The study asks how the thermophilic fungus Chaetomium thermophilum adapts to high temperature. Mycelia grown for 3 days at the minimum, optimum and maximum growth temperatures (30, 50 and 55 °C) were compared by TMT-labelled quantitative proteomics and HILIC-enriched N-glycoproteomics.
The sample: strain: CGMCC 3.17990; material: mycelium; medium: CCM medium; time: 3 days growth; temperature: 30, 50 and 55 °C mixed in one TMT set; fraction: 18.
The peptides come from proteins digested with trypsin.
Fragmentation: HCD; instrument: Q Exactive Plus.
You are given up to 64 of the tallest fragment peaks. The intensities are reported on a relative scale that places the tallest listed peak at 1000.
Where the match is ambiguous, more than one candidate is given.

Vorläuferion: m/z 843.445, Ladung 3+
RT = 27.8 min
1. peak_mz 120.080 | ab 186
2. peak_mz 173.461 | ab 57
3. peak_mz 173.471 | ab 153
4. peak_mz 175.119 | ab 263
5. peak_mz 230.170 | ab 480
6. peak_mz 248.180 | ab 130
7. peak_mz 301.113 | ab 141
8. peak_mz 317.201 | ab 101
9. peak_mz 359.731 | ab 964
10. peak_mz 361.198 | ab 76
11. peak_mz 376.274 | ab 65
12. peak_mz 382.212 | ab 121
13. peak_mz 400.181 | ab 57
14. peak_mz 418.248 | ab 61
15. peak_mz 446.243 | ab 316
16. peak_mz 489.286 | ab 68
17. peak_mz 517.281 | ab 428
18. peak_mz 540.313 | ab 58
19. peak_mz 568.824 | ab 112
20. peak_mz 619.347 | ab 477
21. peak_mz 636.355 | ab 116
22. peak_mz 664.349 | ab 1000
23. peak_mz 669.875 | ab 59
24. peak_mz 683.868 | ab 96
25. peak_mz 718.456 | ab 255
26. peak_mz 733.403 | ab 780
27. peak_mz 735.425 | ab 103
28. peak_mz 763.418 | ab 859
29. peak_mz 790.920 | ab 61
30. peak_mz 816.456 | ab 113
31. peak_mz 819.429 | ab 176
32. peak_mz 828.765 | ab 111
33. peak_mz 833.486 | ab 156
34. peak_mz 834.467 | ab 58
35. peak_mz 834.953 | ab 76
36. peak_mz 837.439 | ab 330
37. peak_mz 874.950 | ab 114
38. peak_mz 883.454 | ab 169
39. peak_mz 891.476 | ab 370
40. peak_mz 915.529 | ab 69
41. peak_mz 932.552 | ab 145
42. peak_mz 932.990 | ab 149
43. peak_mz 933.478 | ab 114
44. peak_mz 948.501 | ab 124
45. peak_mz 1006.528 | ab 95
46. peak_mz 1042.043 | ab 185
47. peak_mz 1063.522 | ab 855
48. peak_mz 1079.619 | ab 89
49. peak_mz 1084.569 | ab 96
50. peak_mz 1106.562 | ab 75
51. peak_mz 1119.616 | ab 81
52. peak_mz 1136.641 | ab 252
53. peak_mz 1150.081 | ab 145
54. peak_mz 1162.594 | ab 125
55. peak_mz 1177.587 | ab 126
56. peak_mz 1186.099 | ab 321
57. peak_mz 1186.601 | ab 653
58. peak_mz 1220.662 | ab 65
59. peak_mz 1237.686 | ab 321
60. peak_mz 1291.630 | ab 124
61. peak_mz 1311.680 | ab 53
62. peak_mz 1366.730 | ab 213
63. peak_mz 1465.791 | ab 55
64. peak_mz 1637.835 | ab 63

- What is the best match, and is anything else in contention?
  (+229.16)-SEAFVQGDVETGFVDK(+229.16)WR [near certain]

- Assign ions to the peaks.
  664.349 = b4, 359.731 = y3^2+, 763.418 = b5, 1063.522 = b8, 733.403 = y10^2+, 230.170 = whole tag, 619.347 = y8^2+, 517.281 = b3, 891.476 = b6, 837.439 = prec-H2O^3+, 1237.686 = y8, 446.243 = b2, 175.119 = y1, 718.456 = y3, 1136.641 = y7, 1366.730 = y9, 120.080 = imm F, 1042.043 = y16^2+, 819.429 = y12^2+, 883.454 = y13^2+, 833.486 = y4, 932.990 = y14^2+, 932.552 = y5, 301.113 = int(QGD), 1162.594 = b9, 1291.630 = b10, 948.501 = b7, 636.355 = a4, 874.950 = y13-NH3^2+, 816.456 = y4-NH3, 568.824 = y7^2+, 735.425 = a5, 317.201 = b1, 683.868 = y9^2+, 1084.569 = b16^2+, 1006.528 = y15^2+, 1079.619 = y6, 1119.616 = y7-NH3, 361.198 = y2, 1106.562 = y17^2+, 915.529 = y5-NH3, 489.286 = a3, 1220.662 = y8-NH3, 1637.835 = y12, 418.248 = a2, 790.920 = y11^2+, 540.313 = y6^2+, 400.181 = int(VQGD), 1465.791 = y10